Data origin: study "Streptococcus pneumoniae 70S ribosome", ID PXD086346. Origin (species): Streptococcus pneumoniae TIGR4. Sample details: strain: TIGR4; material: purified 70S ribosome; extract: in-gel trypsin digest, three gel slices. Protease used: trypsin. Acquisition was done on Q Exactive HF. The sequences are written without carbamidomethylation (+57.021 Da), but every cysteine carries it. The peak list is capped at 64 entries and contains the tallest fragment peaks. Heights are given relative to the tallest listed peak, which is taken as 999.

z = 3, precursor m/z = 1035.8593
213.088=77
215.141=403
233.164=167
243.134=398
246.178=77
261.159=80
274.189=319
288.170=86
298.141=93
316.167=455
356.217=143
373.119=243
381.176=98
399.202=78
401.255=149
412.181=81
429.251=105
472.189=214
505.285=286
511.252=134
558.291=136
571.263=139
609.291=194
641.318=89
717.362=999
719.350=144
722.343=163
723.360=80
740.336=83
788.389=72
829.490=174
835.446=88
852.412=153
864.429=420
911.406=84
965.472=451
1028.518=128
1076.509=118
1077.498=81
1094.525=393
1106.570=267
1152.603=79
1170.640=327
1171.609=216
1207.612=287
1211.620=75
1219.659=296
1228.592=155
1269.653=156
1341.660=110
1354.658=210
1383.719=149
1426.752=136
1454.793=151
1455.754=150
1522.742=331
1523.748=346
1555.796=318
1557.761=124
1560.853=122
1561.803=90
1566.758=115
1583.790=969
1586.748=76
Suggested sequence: ELIFGIRPEDVNAEPAFLETFPDCVVK, probability 0.99
Mods: only the fixed ones | Explained intensity: 60% | Backbone bonds with an ion: 13 of 26 | Source protein: Sugar ABC transporter, ATP-binding protein (msmK, A0A0H2UQW6) | Location: 289-315 | Species: Streptococcus pneumoniae
Ion assignments:
y2 246.18
y4 505.29
y6 717.36
y7 864.43
y8 965.47
y9 1094.53
y10 1207.61
y11 1354.66
y13 1522.74
b2 243.13
b3 356.22
b7 829.49
b12 1383.72
b14 1583.79
y9-18 1076.51
y9-17 1077.50
b10-18 1152.60
b14-17 1566.76
a2 215.14
internal PD 213.09
internal IF-28 233.16
internal IF 261.16
internal AEP 298.14
internal PAF 316.17
internal PDC 373.12
internal NAEP 412.18
internal PAFL 429.25
internal PAFLE 558.29
y13+i 1523.75